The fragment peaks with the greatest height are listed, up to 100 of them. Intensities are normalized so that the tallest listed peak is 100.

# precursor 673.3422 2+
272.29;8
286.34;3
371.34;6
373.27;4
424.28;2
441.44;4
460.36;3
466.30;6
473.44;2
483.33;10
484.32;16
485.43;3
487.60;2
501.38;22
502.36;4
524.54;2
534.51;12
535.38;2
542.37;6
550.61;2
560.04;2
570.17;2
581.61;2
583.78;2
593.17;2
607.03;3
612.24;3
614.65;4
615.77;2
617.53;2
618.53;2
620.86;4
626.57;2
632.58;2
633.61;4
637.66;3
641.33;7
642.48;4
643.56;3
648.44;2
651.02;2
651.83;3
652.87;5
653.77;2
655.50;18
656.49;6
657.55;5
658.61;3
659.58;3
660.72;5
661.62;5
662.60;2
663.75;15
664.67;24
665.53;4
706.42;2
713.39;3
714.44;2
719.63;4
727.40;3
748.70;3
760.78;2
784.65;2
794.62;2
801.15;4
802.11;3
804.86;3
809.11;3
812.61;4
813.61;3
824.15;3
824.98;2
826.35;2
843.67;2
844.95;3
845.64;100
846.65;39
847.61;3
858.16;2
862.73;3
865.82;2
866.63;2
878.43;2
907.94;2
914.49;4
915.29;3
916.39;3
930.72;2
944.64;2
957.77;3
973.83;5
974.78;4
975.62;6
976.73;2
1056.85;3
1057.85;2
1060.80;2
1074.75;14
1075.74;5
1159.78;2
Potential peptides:
- LGDSQPDVYVPR (99%)
Calculated mass: 1344.6674 Da | Error: +1.8 ppm | Cleavages seen: 8 of 11 | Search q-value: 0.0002 | Protein: Cupin type-1 domain-containing protein (SELMODRAFT_271983, D8SXY6) | Residues: 262-273 | Species: Selaginella moellendorffii | Neutral mass: 1344.670 Da
Fragment matches: y7 (845.64), y7 M+1 (846.65), precursor-H2O++ (664.67), b5 (501.38), b5-NH3 (484.32), b10 (1074.75), y4 (534.51), b5-H2O (483.33), y2 (272.29), b9 (975.62), y3 (371.34), b10 M+1 (1075.74), b8 (812.61), b4 (373.27), b5 M+1 (502.36), y5 (633.61), b5-NH3 M+1 (485.43), b3 (286.34), y6 (748.70), b7 (713.39), a5 (473.44), b9 M+1 (976.73), y4 M+1 (535.38)

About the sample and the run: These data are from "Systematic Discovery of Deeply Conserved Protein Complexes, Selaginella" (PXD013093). Biological source: Selaginella moellendorffii. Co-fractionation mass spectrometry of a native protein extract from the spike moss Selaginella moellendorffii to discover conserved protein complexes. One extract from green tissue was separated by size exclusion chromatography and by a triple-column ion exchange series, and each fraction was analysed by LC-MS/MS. Proteolysis: trypsin. Acquisition was done on Orbitrap Fusion Lumos. Fragments were measured at unit resolution, so match them within 0.5 m/z.